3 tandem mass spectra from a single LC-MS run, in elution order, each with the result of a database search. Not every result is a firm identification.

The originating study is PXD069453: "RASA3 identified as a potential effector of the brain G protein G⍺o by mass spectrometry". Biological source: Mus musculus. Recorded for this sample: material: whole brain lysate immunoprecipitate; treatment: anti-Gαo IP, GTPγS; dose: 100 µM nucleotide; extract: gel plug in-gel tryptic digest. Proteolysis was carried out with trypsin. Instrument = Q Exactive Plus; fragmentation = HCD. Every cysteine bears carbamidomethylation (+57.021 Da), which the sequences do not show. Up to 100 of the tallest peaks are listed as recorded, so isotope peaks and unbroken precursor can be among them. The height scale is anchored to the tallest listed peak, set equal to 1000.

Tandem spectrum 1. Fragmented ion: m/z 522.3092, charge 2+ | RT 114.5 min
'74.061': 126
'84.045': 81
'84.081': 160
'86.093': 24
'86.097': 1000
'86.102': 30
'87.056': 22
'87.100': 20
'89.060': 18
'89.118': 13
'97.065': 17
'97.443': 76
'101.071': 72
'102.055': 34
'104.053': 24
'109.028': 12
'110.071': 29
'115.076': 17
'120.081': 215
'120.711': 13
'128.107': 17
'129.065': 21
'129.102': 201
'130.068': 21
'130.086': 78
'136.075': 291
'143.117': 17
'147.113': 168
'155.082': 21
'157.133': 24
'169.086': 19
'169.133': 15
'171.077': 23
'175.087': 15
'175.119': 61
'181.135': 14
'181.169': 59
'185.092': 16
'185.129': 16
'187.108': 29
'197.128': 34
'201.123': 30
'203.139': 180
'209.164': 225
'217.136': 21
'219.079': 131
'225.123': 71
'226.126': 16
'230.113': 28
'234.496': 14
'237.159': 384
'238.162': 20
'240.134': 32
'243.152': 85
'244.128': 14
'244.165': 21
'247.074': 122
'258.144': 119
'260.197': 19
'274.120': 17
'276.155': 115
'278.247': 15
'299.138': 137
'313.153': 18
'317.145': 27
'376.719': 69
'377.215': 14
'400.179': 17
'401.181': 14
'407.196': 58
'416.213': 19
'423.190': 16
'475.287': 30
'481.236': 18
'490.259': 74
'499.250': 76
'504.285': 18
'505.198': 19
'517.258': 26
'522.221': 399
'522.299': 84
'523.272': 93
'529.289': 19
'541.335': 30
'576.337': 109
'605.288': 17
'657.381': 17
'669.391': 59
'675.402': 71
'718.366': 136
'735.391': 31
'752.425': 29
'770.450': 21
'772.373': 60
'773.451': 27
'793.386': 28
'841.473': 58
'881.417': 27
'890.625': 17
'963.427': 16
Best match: unidentified
Precursor neutral mass: 1042.604 Da

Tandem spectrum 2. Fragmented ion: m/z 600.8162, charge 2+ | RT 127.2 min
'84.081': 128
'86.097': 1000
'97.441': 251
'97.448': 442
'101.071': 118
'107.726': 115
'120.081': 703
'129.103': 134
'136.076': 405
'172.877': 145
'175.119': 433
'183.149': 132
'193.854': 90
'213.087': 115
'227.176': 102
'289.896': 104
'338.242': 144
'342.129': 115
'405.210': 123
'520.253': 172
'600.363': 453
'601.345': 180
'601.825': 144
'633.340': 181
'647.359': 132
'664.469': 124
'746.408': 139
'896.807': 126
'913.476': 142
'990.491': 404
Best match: IPDEIIDMVR
How sure: 85%
Chemical formula: C52H89N13O17S
Taxon: Mus musculus
Precursor neutral mass: 1199.618 Da
Labelled peaks: imm(L/I) = 86.10, y1 = 175.12, a2 = 183.15, int. PDE = 342.13, y4 = 520.25, y5 = 633.34, y6 = 746.41, y8 = 990.49

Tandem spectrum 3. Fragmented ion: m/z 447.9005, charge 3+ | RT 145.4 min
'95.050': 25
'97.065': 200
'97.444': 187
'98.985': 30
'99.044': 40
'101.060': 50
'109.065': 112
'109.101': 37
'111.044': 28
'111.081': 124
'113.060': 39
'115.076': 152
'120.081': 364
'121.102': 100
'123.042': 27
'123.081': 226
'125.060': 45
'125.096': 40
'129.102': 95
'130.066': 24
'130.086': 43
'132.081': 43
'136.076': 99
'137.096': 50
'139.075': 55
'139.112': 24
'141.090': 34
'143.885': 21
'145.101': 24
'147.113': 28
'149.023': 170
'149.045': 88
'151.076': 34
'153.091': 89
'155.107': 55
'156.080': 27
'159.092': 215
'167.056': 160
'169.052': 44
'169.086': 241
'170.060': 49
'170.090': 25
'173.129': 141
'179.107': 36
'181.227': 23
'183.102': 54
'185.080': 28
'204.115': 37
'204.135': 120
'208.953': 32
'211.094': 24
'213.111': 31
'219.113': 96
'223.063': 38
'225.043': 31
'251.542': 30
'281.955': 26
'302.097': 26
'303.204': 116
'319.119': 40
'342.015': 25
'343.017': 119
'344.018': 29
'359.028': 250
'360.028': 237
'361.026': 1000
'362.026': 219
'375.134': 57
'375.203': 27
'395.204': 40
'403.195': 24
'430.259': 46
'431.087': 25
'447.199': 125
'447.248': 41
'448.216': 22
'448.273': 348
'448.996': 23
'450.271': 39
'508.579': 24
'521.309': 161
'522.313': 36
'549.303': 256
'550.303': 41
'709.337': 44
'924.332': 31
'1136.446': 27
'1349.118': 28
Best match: no reliable match
Precursor neutral mass: 1340.680 Da